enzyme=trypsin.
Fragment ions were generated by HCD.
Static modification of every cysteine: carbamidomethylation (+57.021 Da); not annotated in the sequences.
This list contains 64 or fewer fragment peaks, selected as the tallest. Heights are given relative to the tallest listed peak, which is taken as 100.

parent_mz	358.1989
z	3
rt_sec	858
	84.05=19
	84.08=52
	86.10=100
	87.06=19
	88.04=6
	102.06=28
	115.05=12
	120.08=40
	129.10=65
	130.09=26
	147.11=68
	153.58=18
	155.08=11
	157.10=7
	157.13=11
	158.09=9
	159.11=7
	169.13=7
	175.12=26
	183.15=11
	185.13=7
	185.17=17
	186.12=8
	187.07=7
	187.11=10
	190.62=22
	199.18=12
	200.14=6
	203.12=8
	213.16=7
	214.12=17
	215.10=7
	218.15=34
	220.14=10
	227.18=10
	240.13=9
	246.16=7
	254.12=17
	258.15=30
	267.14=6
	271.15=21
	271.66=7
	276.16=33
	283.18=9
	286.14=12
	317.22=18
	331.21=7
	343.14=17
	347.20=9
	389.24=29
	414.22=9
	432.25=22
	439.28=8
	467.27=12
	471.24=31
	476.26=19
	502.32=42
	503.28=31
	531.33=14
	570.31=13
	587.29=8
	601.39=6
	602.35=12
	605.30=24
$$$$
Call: KPGMGVADVAK
Posterior probability: 0.99
Elemental formula: C46H81N13O14S | Error: +0.2 ppm | Cleavages seen: 8 of 10 | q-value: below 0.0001
Fragment assignments:
  147.11 y1
  218.15 y2
  317.22 y3
  159.11 y3(2+)
  432.25 y4
  602.35 y6
  283.18 b3
  414.22 b4
  471.24 b5
  570.31 b6
  129.10 y1-H2O
  130.09 y1-NH3
  200.14 y2-H2O
  343.14 internal PGMG
  84.08 immonium K-NH3
  88.04 immonium D